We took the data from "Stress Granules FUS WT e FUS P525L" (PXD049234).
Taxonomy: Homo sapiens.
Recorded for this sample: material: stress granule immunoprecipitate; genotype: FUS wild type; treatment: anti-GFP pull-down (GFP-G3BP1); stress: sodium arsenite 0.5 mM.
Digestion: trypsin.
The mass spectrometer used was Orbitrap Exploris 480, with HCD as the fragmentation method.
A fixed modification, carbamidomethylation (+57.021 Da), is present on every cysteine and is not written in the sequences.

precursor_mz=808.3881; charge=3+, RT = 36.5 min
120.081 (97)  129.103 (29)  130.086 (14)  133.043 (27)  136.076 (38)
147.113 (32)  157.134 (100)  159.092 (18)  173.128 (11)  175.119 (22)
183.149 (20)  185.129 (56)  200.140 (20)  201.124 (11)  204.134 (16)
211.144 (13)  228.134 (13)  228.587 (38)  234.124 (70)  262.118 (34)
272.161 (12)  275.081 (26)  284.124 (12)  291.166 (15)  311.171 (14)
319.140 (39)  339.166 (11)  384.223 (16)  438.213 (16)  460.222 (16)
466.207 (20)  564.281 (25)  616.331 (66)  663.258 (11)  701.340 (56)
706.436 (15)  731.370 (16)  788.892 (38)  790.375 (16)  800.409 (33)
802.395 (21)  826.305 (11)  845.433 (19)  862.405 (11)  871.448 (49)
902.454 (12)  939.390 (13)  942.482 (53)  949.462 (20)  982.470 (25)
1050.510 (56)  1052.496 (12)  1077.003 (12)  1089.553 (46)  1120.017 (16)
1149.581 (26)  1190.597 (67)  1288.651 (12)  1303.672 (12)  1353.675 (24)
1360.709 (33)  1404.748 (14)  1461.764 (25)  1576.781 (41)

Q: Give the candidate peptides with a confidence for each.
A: ALSGMCNIDTGLTFAAVHCLSGK
Confidence: very high, 99%
Alternatives: none

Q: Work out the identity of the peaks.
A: {"y(1)": 147.11, "y(2)": 204.13, "y(3)": 291.17, "y(5)": 564.28, "y(6)": 701.34, "y(7)": 800.41, "y(8)": 871.45, "y(9)": 942.48, "y(10)": 1089.55, "y(11)": 1190.60, "y(12)": 1303.67, "y(13)": 1360.71, "y(14)": 1461.76, "y(15)": 1576.78, "y(15)^2": 788.89, "y(16)^2": 845.43, "y(17)^2": 902.45, "y(18)^2": 982.47, "y(21)^2": 1120.02, "b(2)": 185.13, "b(3)": 272.16, "b(5)": 460.22, "y(1)-H2O": 129.10, "y(1)-NH3": 130.09, "b(4)-H2O": 311.17, "a(2)": 157.13, "internal LS-CO": 173.13, "internal NI-CO": 200.14, "internal LS": 201.12, "internal NI": 228.13, "internal CN": 275.08, "imm. F": 120.08, "imm. C(cam)": 133.04}

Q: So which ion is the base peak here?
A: The peak at m/z 157.134 is the ion a(2), which here means the first 2 residues (AL), charge 1+, minus CO.

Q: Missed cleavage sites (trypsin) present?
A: There are none.